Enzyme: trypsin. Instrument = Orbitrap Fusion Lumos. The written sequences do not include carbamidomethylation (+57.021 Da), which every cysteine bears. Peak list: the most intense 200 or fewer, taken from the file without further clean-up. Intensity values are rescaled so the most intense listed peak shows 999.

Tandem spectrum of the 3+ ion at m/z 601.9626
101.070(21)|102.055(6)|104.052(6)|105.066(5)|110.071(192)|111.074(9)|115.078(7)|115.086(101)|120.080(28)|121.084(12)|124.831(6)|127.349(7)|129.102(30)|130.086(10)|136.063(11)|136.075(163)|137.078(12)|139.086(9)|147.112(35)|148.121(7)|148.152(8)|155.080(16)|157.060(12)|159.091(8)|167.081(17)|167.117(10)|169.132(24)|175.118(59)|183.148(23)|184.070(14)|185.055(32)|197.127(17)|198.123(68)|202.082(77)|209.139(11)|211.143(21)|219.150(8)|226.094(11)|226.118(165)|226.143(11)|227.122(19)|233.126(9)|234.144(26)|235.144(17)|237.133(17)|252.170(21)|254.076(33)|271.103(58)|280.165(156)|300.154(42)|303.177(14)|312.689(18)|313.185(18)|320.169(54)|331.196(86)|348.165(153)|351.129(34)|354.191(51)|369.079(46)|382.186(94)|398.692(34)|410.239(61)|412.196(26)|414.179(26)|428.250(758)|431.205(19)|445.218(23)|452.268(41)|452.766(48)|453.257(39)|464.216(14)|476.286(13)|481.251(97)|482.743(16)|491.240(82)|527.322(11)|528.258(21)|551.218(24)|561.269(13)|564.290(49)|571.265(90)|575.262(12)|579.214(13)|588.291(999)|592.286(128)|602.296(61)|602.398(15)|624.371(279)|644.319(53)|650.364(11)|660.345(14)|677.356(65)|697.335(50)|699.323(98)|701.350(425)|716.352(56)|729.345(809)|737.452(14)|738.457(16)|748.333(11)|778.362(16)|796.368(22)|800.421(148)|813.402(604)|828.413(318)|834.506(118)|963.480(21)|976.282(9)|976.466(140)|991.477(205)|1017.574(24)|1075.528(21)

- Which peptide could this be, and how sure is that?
  [-17.0265]-QVHPFHVYPQPGMQR, high, 99%

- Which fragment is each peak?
  101.070 is Imm-Q; 104.052 is Imm-M; 110.071 is Imm-H; 111.074 is Imm-H M+1; 120.080 is Imm-F; 136.075 is Imm-Y; 137.078 is Imm-Y M+1; 155.080 is internal PG; 175.118 is y1; 198.123 is internal PQ-CO; 209.139 is internal VH-CO; 226.118 is internal PQ; 227.122 is internal PQ M+1; 237.133 is internal VH; 303.177 is y2; 320.169 is a3; 348.165 is b3; 382.186 is internal HPF; 398.692 is y7-NH3^2; 414.179 is internal QPGM; 445.218 is b4; 491.240 is y4; 564.290 is a5; 571.265 is y5-NH3; 575.262 is b5-NH3; 588.291 is y5; 592.286 is b5; 644.319 is internal PFHVY; 699.323 is y6-NH3; 701.350 is a6; 716.352 is y6; 729.345 is b6; 796.368 is y7-NH3; 800.421 is a7; 813.402 is y7; 828.413 is b7; 963.480 is a8; 976.466 is y8; 991.477 is b8; 1075.528 is y9

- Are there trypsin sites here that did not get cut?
  No, none.

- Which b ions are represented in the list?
  b3, b4, b5, b6, b7 and b8.